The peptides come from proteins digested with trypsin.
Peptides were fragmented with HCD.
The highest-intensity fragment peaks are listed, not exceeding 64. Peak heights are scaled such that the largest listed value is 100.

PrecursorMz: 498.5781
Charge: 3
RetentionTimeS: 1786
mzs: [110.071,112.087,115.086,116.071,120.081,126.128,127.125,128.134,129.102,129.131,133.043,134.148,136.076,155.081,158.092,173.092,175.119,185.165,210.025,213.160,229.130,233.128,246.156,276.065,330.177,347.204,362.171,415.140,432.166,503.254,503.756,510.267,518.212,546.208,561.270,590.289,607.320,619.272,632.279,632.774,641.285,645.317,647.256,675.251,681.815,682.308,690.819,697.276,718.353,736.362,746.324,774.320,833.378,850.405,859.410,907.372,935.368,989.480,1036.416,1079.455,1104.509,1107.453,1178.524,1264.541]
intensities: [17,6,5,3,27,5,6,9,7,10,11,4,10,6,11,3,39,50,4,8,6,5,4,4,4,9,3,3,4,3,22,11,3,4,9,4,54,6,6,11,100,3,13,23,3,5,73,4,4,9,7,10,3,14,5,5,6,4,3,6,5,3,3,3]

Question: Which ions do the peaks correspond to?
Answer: y1+ at 175.119, y2+ at 246.156, y3+ at 347.204, y4+ at 510.267, y5+ at 607.320, y6+ at 736.362, y7+ at 850.405, y8++ at 503.756, y9++ at 561.270, y10++ at 641.285, y11++ at 690.819, b2+ at 213.160, y1-NH3+ at 158.092, y2-NH3+ at 229.130, y3-NH3+ at 330.177, y5-NH3+ at 590.289, y6-H2O+ at 718.353, y7-NH3+ at 833.378, y8-NH3+ at 989.480, y9-NH3+ at 1104.509, y10-NH3+ at 1264.541, y10-H2O++ at 632.279, y10-NH3++ at 632.774, y11-H2O++ at 681.815, y11-NH3++ at 682.308, a2+ at 185.165, TA-H2O internal at 155.081, TA internal at 173.092, C(cam)D internal at 276.065, PYT internal at 362.171, C(cam)DR internal at 432.166, C(cam)DRN internal at 546.208, immonium R-NH3 at 112.087, immonium C(cam) at 133.043, immonium Y at 136.076

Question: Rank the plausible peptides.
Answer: IVC(cam)DRNEPYTAR [almost certain, 99%]

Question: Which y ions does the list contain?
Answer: y1, y2, y3, y4, y5, y6, y7, y8, y9, y10 and y11.